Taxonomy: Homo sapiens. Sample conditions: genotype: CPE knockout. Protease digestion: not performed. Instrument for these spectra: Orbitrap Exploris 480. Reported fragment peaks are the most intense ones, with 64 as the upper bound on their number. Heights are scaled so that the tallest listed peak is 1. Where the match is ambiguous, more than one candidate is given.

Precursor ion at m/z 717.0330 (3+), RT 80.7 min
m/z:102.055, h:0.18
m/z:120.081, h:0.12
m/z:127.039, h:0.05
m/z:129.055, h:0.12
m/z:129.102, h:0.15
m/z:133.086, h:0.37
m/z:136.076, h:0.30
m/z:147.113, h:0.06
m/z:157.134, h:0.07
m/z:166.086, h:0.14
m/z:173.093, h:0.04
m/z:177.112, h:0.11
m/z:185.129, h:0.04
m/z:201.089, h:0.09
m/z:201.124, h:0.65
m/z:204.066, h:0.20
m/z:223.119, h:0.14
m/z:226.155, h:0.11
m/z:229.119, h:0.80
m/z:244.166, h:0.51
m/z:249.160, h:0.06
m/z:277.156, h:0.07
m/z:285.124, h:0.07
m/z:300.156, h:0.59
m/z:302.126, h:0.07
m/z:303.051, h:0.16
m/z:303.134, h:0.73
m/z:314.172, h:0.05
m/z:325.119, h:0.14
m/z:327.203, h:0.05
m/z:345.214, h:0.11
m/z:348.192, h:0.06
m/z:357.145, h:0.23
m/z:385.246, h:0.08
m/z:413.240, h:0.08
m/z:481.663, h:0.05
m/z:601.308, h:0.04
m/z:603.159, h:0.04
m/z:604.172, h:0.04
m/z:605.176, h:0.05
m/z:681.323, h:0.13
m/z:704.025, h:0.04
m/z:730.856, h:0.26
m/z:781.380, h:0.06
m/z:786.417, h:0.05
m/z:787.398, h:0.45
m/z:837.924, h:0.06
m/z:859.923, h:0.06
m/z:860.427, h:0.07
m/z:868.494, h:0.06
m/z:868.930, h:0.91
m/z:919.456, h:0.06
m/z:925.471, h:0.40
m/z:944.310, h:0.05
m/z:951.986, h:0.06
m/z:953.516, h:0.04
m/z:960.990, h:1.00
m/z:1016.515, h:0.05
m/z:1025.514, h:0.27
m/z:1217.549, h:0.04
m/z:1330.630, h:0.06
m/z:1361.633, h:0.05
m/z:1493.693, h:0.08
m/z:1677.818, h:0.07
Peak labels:
y16 2+: 960.990
y14 2+: 868.930
b2: 229.119
a2: 201.124
b3: 300.156
y2: 244.166
y13 2+: 787.398
y15 2+: 925.471
immonium Y: 136.076
y17 2+: 1025.514
y12 2+: 730.856
immonium E: 102.055
y1-H2O: 129.102
y11 2+: 681.323
immonium F: 120.081
y2-H2O: 226.155
y3: 345.214
int. EA: 201.089
b4: 413.240
a4: 385.246
y14-H2O 2+ isotope: 860.427
int. AL-CO: 157.134
int. LY: 277.156
y14-H2O 2+: 859.923
int. ALY: 348.192
y16-H2O 2+: 951.986
y1: 147.113
int. LY-CO: 249.160
y17-H2O 2+: 1016.515
int. EAL: 314.172
y3-H2O: 327.203
y11: 1361.633
y10 2+: 601.308
int. EA-CO: 173.093
int. AL: 185.129
Peptide: VEALYLVC[+57.0215]GERGFFYTPK
Reliability: very high
PTMs: carbamidomethylation on C8
Chemical formula: C101H149N23O27S
Calculated monoisotopic mass: 2148.0714 Da
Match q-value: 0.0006
Observed mass: 2148.077 Da